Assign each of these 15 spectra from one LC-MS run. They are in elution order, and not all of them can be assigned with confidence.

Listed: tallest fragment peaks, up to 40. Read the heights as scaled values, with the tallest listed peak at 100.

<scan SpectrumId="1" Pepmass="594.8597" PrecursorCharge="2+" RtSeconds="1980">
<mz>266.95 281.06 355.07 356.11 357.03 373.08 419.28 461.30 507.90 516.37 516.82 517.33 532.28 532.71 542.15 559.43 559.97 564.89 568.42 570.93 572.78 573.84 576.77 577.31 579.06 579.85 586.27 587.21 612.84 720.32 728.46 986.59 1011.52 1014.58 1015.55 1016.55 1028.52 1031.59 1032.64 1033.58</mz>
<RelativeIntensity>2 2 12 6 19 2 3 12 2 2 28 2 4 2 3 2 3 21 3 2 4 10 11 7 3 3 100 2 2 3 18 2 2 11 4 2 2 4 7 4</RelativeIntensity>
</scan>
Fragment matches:
728.46,y(7)
461.30,b(1) +(+304.21)-R
1014.58,b(7)
357.03,y(3)-H2O
586.27,parent-H2O^2
1015.55,b(7) isotope
Interpretation: (+304.21)-RPGQALSR (highly likely)
Backbone bonds with an ion: 2 of 7 | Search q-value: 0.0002

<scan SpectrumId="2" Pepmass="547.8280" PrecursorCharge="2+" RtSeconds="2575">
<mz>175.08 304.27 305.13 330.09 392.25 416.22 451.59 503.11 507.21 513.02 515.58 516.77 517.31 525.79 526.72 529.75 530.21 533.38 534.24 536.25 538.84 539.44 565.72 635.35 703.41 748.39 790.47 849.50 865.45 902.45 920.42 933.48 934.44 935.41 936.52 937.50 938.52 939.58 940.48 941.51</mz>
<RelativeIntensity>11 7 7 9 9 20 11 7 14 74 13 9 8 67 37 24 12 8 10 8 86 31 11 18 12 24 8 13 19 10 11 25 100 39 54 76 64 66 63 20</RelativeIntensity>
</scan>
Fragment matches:
175.08,y(1) +R
703.41,y(7)
392.25,b(1) +(+304.21)-S
534.24,b(3) +AA
635.35,b(4) +T
748.39,b(5) +L
849.50,b(6) +T
920.42,b(7) +A
330.09,y(3)-NH3
517.31,b(3)-NH3
902.45,b(7)-H2O
538.84,parent-H2O^2
Interpretation: (+304.21)-SAATLTAR (almost certain)
Backbone bonds with an ion: 6 of 7 | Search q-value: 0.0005

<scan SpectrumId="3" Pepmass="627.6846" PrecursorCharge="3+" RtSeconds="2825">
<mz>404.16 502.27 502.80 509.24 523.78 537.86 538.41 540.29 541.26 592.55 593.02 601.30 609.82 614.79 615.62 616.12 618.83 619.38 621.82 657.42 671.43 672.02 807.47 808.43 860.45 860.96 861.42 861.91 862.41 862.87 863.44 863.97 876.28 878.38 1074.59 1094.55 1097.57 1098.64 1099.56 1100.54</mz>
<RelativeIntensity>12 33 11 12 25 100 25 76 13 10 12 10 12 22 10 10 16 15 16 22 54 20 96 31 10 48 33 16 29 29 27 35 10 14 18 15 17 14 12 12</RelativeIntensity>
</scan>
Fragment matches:
540.29,y(6)
807.47,y(9) +PGL
404.16,y(9)^2
878.38,y(10) +A
502.27,b(8)^2
1074.59,b(9) +A
537.86,b(9)^2
614.79,b(11)^2 +PG
671.43,b(12)^2 +L
657.42,b(4)-NH3
621.82,parent-H2O^3
541.26,y(6) isotope
808.43,y(9) isotope
Interpretation: (+304.21)-RGVGAGNSAPGLPGGPGR (about even)

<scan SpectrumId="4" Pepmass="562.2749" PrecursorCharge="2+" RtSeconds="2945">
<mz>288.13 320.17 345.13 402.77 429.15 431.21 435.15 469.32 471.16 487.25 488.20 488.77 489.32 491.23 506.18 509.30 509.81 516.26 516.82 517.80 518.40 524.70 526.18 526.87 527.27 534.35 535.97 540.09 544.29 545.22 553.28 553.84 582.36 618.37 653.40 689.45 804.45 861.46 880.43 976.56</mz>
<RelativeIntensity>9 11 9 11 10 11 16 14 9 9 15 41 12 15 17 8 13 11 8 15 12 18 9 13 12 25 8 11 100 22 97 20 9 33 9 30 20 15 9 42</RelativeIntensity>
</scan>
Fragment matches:
320.17,y(3) +GDE
435.15,y(4) +D
506.18,y(5) +A
489.32,b(2) +(+304.21)-AL
618.37,b(3) +E
689.45,b(4) +A
804.45,b(5) +D
861.46,b(6) +G
976.56,b(7) +D
488.20,y(5)-H2O
553.28,parent-H2O^2
Interpretation: (+304.21)-ALEADGDE (almost certain)
Backbone bonds with an ion: 6 of 7 | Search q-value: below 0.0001

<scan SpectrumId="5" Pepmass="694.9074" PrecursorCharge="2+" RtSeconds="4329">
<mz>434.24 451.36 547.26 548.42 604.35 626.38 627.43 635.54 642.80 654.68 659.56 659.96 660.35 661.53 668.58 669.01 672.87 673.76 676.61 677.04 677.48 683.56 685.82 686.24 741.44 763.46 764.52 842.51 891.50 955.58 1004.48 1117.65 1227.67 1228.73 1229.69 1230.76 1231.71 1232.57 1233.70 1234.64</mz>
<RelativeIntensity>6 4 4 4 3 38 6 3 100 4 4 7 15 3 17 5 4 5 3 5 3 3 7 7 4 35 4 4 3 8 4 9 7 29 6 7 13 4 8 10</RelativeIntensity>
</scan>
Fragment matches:
626.38,y(5)
741.44,y(6) +D
842.51,y(7) +T
955.58,y(8) +I
434.24,b(1) +(+304.21)-E
547.26,b(2) +I
763.46,b(4) +TD
891.50,b(5) +Q
1004.48,b(6) +L
1117.65,b(7) +L
627.43,y(5) isotope
764.52,b(4) isotope
Interpretation: (+304.21)-EITDQLLPR (almost certain)
Backbone bonds with an ion: 7 of 8 | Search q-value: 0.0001

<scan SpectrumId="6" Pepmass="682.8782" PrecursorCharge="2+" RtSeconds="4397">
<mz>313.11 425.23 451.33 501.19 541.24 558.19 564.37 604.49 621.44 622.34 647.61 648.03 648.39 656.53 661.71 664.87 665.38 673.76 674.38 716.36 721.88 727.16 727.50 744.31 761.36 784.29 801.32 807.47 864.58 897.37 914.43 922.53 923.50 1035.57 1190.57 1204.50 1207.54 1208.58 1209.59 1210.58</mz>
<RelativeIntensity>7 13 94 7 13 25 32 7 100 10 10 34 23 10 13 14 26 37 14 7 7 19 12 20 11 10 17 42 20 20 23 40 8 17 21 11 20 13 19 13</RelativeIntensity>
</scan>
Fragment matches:
501.19,y(4)
761.36,y(6) +FL
604.49,b(3) +(+304.21)-GLE
864.58,b(5) +FL
1190.57,b(8) +PND
744.31,y(6)-NH3
673.76,parent-H2O^2
Interpretation: (+304.21)-GLEFLPNDR (highly likely)
Backbone bonds with an ion: 3 of 8 | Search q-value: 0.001

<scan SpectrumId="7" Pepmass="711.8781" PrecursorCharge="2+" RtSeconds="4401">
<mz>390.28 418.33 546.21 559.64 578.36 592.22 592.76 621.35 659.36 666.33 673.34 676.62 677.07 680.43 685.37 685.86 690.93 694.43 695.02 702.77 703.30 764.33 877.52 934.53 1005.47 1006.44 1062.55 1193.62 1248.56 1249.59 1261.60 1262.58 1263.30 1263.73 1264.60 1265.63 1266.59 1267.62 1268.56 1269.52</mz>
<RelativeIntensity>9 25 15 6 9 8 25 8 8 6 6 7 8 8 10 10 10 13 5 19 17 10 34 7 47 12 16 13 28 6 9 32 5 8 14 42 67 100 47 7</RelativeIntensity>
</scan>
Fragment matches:
546.21,y(5)
659.36,y(6) +L
1005.47,y(8) +C(+57.02)W
418.33,b(1) +(+304.21)-I
578.36,b(2) +C(+57.02)
764.33,b(3) +W
877.52,b(4) +L
934.53,b(5) +G
1062.55,b(6) +Q
1248.56,b(8) +GE
390.28,a(1)
702.77,parent-H2O^2
1006.44,y(8) isotope
1249.59,b(8) isotope
Interpretation: (+304.21)-IC(+57.02)WLGQGER (almost certain)
Backbone bonds with an ion: 7 of 8 | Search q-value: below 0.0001

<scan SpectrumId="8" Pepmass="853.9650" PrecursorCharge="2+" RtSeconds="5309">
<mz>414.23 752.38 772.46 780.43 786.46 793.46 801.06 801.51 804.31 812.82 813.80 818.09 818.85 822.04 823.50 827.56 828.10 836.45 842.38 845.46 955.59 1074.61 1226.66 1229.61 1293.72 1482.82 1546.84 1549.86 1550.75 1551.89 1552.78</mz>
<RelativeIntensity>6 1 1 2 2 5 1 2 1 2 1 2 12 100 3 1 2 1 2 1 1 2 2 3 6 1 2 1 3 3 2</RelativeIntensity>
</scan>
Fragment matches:
414.23,y(4)
842.38,y(8)
1293.72,b(8)
Interpretation: (+304.21)-M(+15.99)NWLTIVDAAPR (highly likely)
Backbone bonds with an ion: 2 of 11 | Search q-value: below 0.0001

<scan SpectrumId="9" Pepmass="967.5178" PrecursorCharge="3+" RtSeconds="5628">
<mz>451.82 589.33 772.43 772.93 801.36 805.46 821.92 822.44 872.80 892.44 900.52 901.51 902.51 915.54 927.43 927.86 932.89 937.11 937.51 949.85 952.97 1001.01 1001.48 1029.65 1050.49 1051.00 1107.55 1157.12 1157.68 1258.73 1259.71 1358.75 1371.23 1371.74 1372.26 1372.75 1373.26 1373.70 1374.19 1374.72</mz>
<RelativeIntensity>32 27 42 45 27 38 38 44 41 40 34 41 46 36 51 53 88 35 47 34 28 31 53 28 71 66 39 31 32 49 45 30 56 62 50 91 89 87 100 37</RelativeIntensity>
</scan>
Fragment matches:
589.33,y(4)
801.36,y(6) +LV
900.52,y(7) +V
1029.65,y(8) +E
1157.68,y(9) +Q
1258.73,y(10) +T
902.51,b(5)
451.82,b(5)^2
772.43,b(11)^2
821.92,b(12)^2 +V
872.80,b(13)^2 +T
1001.48,b(15)^2 +QE
1050.49,b(16)^2 +V
1107.55,b(17)^2 +L
1157.12,b(18)^2 +V
1259.71,y(10) isotope
Interpretation: (+304.21)-NVLRDPAQSEEVTQEVLVEVWR (highly likely)
Backbone bonds with an ion: 9 of 21 | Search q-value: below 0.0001

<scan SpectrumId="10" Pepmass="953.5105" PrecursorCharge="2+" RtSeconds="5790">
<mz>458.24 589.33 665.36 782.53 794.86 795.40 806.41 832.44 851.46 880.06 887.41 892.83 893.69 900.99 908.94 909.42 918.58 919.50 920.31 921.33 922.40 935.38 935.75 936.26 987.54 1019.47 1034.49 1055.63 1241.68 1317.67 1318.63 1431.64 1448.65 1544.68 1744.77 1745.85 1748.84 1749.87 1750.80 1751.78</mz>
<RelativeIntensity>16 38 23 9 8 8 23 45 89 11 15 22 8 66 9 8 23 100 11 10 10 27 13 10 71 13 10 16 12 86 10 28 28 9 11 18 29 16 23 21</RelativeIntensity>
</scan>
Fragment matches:
458.24,y(4)
919.50,y(9)
1034.49,y(10) +D
1317.67,y(12) +PW
1431.64,y(13) +N
1544.68,y(14) +L
589.33,b(3) +(+304.21)-GLN
987.54,b(6) +PWD
1448.65,b(11)
920.31,y(9) isotope
1318.63,y(12) isotope
Interpretation: (+304.21)-GLNPWDFAAGDLVAR (highly likely)
Backbone bonds with an ion: 6 of 14 | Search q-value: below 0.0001

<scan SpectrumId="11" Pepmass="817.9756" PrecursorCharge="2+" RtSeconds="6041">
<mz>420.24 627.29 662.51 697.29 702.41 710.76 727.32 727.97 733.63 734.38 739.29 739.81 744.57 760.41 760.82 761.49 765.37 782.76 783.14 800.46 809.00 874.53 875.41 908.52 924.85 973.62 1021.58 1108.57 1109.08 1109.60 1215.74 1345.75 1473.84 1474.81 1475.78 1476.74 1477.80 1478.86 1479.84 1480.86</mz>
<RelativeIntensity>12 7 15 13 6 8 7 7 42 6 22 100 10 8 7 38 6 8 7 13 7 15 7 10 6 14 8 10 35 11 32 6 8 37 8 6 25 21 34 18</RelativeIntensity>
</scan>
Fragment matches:
727.32,y(6)
874.53,y(7) +F
973.62,y(8) +V
1215.74,y(10) +LE
420.24,b(1) +(+304.21)-D
662.51,b(3) +LE
761.49,b(4) +V
908.52,b(5) +F
1021.58,b(6) +L
1345.75,b(9)-H2O
809.00,parent-H2O^2
875.41,y(7) isotope
Interpretation: (+304.21)-DLEVFLQTLPR (almost certain)
Backbone bonds with an ion: 5 of 10 | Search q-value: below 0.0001

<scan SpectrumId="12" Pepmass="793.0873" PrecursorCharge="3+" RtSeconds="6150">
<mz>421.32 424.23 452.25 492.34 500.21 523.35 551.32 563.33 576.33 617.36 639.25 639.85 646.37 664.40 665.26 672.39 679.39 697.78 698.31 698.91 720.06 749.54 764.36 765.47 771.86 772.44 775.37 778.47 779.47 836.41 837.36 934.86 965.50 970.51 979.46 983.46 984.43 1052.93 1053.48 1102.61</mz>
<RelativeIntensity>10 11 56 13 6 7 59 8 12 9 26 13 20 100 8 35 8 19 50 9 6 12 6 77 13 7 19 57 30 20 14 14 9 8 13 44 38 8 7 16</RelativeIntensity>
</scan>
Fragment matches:
421.32,y(3) +FVR
563.33,y(5) +AA
664.40,y(6) +T
836.41,y(8) +DG
983.46,y(9) +F
679.39,b(4)
778.47,b(5) +V
576.33,b(8)^2 +PEF
698.31,b(11)^2 +SGV
771.86,b(12)^2 +F
979.46,b(17)^2
646.37,y(6)-H2O
965.50,y(9)-H2O
639.25,b(10)-H2O^2
492.34,y(4) or y(9)^2
665.26,y(6) isotope
779.47,b(5) isotope
Interpretation: (+304.21)-GGFIVPEFSGVFDGTAAFVR (highly likely)
Backbone bonds with an ion: 8 of 19 | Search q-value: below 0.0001

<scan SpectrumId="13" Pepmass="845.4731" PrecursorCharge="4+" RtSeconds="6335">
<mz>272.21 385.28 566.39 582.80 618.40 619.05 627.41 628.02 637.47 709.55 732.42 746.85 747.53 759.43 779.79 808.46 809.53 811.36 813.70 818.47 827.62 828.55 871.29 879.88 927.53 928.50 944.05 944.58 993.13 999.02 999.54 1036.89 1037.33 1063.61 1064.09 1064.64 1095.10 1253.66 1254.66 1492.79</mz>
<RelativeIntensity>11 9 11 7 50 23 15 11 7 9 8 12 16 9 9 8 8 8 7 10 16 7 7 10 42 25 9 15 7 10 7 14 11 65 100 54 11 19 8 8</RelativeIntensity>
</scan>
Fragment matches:
272.21,y(2) +PR
385.28,y(3) +I
944.05,y(18)^2
1064.09,y(21)^2 +PAA
759.43,b(4)
927.53,b(6) +PA
1253.66,b(10)
1492.79,b(13) +PAA
627.41,b(3)-NH3 or b(10)^2
928.50,b(6) isotope
1254.66,b(10) isotope
Interpretation: (+304.21)-QNPDPAPGTAPAAPPIVDAQVNLASLLAIPR (about even)

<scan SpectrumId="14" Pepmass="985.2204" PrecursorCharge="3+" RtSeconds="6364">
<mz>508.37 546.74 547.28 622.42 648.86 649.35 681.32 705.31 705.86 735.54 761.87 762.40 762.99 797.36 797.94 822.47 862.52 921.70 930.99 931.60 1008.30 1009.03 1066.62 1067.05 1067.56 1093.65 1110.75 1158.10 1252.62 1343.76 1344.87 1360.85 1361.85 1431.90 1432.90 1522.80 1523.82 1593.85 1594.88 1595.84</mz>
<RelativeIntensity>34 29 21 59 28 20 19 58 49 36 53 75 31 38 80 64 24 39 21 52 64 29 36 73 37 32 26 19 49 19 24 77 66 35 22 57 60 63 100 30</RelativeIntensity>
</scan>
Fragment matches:
508.37,y(2) +GK(+304.21)
622.42,y(3) +N
735.54,y(4) +L
822.47,y(5) +S
921.70,y(6) +V
1093.65,y(8) +TA
547.28,y(8)^2
1360.85,y(11) +PAV
681.32,y(11)^2
1431.90,y(12) +A
862.52,b(7)
648.86,b(11)^2
705.31,b(12)^2 +L
1522.80,b(13) +I
762.40,b(13)^2
1593.85,b(14) +A
797.36,b(14)^2
930.99,b(17)^2 +PAV
1067.05,b(20)^2 +TAV
1252.62,b(24)^2
1343.76,y(11)-NH3
1008.30,b(19)-H2O^2
1158.10,b(22)-H2O^2 or b(22)-NH3^2
1361.85,y(11) isotope
1432.90,y(12) isotope
1523.82,b(13) isotope
Interpretation: (+304.21)-SAEAGAATFADLIAPAVTAVSLNGK(+304.21) (highly likely)
Backbone bonds with an ion: 12 of 24 | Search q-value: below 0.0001

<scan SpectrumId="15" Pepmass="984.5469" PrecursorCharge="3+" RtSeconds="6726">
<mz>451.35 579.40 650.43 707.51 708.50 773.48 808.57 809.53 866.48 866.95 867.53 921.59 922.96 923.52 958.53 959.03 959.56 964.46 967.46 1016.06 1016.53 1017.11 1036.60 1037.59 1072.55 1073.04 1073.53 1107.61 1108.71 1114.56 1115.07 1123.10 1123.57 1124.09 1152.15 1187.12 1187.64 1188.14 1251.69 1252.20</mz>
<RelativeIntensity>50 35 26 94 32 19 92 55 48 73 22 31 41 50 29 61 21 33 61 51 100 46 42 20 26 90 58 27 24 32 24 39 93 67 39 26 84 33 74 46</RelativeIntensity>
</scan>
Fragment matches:
451.35,y(1) +K(+304.21)
579.40,y(2) +Q
650.43,y(3) +A
707.51,y(4) +G
808.57,y(5) +T
921.59,y(6) +L
1036.60,y(7) +D
1107.61,y(8) +A
773.48,b(11)^2
866.95,b(13)^2 +AD
922.96,b(14)^2 +L
958.53,b(15)^2 +A
1016.53,b(16)^2 +D
1073.04,b(17)^2 +L
1123.57,b(18)^2 +T
1187.12,b(20)^2 +GA
708.50,y(4) isotope
809.53,y(5) isotope
1037.59,y(7) isotope
Interpretation: (+304.21)-SRDLVDALEELADLADLTGAQK(+304.21) (highly likely)
Backbone bonds with an ion: 10 of 21 | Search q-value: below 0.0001

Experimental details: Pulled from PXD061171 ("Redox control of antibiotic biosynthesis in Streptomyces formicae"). Taxonomy: Streptomyces formicae. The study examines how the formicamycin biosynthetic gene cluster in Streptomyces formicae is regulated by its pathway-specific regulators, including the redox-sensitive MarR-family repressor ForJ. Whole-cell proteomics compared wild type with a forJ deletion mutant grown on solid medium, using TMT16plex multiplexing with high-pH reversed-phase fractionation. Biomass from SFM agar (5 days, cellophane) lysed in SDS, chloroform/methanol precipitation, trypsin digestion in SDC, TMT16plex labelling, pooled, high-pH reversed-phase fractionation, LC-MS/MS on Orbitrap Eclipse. Experimental condition: material: whole-cell biomass; medium: SFM agar; time: 5 days growth. Protein digestion was performed with trypsin. Acquisition: CID on Orbitrap Eclipse. Fragment masses are of low resolution, good to about 0.5 m/z.